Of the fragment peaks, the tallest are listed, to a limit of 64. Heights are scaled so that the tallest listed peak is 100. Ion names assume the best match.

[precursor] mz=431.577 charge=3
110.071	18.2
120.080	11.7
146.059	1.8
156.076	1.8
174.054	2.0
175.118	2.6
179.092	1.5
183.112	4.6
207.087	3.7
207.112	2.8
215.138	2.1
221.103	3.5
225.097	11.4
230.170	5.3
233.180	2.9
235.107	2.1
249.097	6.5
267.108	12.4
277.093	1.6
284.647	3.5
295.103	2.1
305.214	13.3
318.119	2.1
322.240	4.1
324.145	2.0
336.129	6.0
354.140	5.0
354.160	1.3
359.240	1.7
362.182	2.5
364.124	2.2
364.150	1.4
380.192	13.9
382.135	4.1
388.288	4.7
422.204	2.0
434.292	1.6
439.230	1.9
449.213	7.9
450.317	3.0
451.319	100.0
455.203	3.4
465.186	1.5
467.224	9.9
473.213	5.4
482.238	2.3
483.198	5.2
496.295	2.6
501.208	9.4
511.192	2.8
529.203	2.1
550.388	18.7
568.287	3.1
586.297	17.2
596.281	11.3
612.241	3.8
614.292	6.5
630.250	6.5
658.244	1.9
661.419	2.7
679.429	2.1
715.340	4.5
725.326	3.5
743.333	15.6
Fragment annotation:
y1 451.32
y2 550.39
y3 679.43
b3 380.19
b4 467.22
b5 614.29
b6 743.33
y1-NH3 434.29
y3-H2O 661.42
b3-H2O 362.18
b4-H2O 449.21
b5-H2O 596.28
b6-H2O 725.33
a2 215.14
a4 439.23
a5 586.30
a6 715.34
internal HS-H2O 207.09
internal SF-CO 207.11
internal HS 225.10
internal SF 235.11
internal EH-H2O 249.10
internal EH 267.11
internal EHS-H2O 336.13
internal EHS 354.14
internal SFE 364.15
internal EHSF 501.21
H immonium 110.07
F immonium 120.08
tag ion 305.21
Interpretation: IEHSFEVK(+304.21)
Confidence: 0.99
Modified residues: a TMTpro tag on K8
Matched intensity: 76%
Cleavages seen: 5 of 7
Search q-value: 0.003
Measured neutral mass: 1291.709 Da

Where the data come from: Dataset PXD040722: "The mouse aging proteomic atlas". Sample: Mus musculus. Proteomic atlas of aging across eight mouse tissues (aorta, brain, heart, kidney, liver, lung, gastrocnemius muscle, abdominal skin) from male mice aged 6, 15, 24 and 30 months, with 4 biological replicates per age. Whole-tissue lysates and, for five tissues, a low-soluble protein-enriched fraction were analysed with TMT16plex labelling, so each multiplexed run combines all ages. Recorded for this sample: strain: C57BL/6J; genotype: wild type; mixed in run: ages 6, 15, 24 and 30 months. Digestion enzyme: trypsin. Spectra were acquired on Orbitrap Fusion Lumos.